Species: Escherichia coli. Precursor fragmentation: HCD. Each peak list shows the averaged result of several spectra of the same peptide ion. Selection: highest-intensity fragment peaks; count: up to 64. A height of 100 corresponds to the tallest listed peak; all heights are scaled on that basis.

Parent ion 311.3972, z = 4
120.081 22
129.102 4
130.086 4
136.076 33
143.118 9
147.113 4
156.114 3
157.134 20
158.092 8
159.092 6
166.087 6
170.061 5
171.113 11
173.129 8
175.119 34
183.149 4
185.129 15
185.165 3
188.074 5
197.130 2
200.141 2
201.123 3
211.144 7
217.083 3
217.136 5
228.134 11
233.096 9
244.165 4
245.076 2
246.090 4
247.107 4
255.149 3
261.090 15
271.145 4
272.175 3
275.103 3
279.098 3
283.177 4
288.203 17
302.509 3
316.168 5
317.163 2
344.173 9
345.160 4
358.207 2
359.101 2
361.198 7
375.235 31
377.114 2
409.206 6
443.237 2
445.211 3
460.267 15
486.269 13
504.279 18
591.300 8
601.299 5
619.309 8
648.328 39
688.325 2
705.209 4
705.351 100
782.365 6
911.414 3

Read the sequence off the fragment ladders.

The precursor ion (m/z 311.3972, charge 4+) has a neutral mass of 1241.560 Da.

The y-ion series, read from the C-terminus, with a start of 19.018 (water plus a proton):
y1 175.119: +156.101 = R
y2 288.203: +113.084 = L/I
y3 375.235: +87.032 = S
y4 504.279: +129.044 = E
y5 619.309: +115.030 = D
y6 782.365: +163.056 = Y
y7 911.414: +129.049 = E
From: last y ion; to: whole peptide (MH+); difference: 331.15 = an unresolved gap

Combined: <331.15>EYDESLR. These steps give only the mass of each gap. Leu and Ile weigh the same, so both are written L.

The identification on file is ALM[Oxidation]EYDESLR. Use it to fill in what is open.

The gap of 331.15 is ALM[Oxidation], calculated 331.157.
Whole peptide: calculated 1241.560 Da, measured 1241.560.

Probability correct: 0.99
Fragment annotation: 136.076 immonium Y, 157.134 a2, 158.092 y1-NH3, 175.119 y1, 185.129 b2, 288.203 y2, 358.207 y3-NH3, 375.235 y3, 486.269 y4-H2O, 504.279 y4, 601.299 y5-H2O, 619.309 y5, 782.365 y6, 911.414 y7